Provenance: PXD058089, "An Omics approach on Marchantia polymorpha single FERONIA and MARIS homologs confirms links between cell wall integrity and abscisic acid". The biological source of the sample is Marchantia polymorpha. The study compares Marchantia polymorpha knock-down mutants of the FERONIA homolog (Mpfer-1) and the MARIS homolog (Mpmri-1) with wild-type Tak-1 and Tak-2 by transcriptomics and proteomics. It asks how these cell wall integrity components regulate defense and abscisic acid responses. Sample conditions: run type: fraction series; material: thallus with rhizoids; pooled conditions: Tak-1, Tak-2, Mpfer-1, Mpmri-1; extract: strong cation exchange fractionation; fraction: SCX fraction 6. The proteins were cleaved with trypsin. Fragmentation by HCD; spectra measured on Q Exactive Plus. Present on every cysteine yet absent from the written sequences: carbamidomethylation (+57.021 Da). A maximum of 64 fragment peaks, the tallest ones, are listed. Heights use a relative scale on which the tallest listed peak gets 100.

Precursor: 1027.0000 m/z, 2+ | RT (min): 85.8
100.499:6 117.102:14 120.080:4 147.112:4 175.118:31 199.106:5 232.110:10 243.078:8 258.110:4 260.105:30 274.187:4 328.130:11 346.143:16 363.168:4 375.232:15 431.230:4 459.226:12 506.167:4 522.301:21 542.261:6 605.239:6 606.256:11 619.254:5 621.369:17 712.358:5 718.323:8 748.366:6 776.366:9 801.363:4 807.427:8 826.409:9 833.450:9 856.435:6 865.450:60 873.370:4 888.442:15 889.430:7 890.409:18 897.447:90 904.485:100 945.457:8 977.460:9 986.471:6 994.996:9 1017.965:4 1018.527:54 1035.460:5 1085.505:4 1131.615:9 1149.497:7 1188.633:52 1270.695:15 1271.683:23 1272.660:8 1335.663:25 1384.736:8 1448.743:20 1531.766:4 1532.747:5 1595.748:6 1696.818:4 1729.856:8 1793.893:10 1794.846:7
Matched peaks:
175.118  y1 +R
274.187  y2 +V
375.232  y3 +T
522.301  y4 +F
621.369  y5 +V
807.427  y7 +GE
904.485  y8 +P
1018.527  y9 +N
1131.615  y10 +L
1188.633  y11 +G
1335.663  y12 +M[Oxidation]
1448.743  y13 +L
1696.818  y15 +TM[Oxidation]
1793.893  y16 +P
897.447  y16 2+
977.460  y17 2+ +C
260.105  b2 +VC
605.239  b5 +PTM[Oxidation]
718.323  b6 +L
1035.460  b9 +M[Oxidation]GL
1149.497  b10 +N
865.450  y16-CH4SO 2+
888.442  y16-H2O 2+
945.457  y17-CH4SO 2+
801.363  b7-CH4SO
1085.505  b10-CH4SO
232.110  a2
994.996  prec-CH4SO 2+
199.106  int. PT
328.130  int. PTM[Oxidation]-H2O
346.143  int. PTM[Oxidation]
431.230  int. LM[Oxidation]GL
459.226  int. PTM[Oxidation]L
606.256  int. PTM[Oxidation]LM[Oxidation]
120.080  immonium F
Candidate sequences:
#1 VCPTM[Oxidation]LM[Oxidation]GLNPGEVFTVR [0.99]
Modifications: oxidation on M5 and oxidation on M7
Calculated monoisotopic mass: 2051.9842 Da
Mass error: +0.6 ppm
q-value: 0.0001
Taxon: Marchantia polymorpha